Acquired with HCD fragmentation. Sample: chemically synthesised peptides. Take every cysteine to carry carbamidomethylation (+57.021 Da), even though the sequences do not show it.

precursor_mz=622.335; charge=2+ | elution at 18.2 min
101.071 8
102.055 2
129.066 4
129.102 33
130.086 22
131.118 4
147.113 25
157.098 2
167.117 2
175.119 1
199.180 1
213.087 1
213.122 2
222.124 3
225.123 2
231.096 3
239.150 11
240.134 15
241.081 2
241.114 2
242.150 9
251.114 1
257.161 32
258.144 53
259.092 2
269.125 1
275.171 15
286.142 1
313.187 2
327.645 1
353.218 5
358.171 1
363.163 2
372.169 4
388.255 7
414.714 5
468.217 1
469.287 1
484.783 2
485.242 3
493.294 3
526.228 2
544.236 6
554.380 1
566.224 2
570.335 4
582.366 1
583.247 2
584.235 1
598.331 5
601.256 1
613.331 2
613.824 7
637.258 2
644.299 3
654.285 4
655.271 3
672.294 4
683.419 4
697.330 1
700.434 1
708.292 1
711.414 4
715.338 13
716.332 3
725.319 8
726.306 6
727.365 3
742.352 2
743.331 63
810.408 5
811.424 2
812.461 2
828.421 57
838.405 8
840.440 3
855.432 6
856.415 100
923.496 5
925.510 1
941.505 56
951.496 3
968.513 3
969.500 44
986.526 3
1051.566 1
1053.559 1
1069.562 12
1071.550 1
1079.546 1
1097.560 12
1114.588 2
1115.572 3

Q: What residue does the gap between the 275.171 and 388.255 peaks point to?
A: That is a gap of 113.084, so it matches leucine or isoleucine (L/I) (residue mass 113.084).

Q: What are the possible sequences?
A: EEERGAAIIQK
How sure: almost certain
Other candidates: none found

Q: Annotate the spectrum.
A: immonium Q at 101.07; a1 at 102.06; int(GA) at 129.07; y1-H2O at 129.10; y1-NH3 at 130.09; y1 at 147.11; a2 at 231.10; b2-H2O at 241.08; int(IQ) at 242.15; y2-H2O at 257.16; y2-NH3 at 258.14; b2 at 259.09; y2 at 275.17; int(GAAI) at 313.19; b6-H2O++ at 327.65; b7-H2O++ at 363.16; b7++ at 372.17; y3 at 388.26; y9-NH3++ at 484.78; y9++ at 493.29; b4-H2O at 526.23; b4 at 544.24; b5-H2O at 583.25; b5-NH3 at 584.24; b5 at 601.26; parent-H2O++ at 613.33; parent-NH3++ at 613.82; a6 at 644.30; b6-H2O at 654.29; b6-NH3 at 655.27; b6 at 672.29; y7 at 700.43; a7 at 715.34; b7-H2O at 725.32; b7-NH3 at 726.31; b7 at 743.33; a8 at 828.42; b8-H2O at 838.41; b8 at 856.42; a9 at 941.51; b9-H2O at 951.50; b9 at 969.50; a10 at 1069.56; b10-H2O at 1079.55; b10 at 1097.56

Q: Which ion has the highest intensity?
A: m/z 856.415 = b8; the first 8 residues (EEERGAAI), charge 1+.

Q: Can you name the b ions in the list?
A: b2, b4, b5, b6, b7, b8, b9 and b10.